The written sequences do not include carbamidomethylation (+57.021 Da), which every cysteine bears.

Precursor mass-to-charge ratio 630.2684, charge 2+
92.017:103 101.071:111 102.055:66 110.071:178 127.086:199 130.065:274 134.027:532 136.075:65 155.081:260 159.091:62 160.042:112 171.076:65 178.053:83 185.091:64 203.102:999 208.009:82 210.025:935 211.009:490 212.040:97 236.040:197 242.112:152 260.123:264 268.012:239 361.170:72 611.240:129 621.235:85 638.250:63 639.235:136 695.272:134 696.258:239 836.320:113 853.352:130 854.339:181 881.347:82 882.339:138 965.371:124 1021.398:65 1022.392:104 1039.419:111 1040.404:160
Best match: QSESSHGWTGPS, 90%
Formula: C52H74N16O21 | Precursor error: +0.6 ppm | Intensity explained: 39% | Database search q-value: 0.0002 | Protein: Filaggrin (FLG, P20930) | Protein's organism: Homo sapiens | Peptide ends: one end was not made by the enzyme | Order taken from the database: Q1-W8, P11-S12
Peak assignments: {"y2 +PS": 203.102, "y3 +G": 260.123, "y4 +T": 361.170, "y2-18": 185.091, "y3-18": 242.112, "b6-18": 638.250, "b6-17": 639.235, "b7-18": 695.272, "b7-17": 696.258, "b8-18": 881.347, "b8-17": 882.339, "b10-18": 1039.419, "b10-17": 1040.404, "a1": 101.071, "immonium E": 102.055, "immonium H": 110.071, "immonium W": 159.091}

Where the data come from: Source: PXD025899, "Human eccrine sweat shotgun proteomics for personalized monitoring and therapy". The sample comes from Homo sapiens. The sample: material: eccrine sweat; clinical group: healthy. Enzyme: trypsin. What were the spectra measured on? Q Exactive Plus. Charge deconvolution was applied to those fragments whose charge was readable.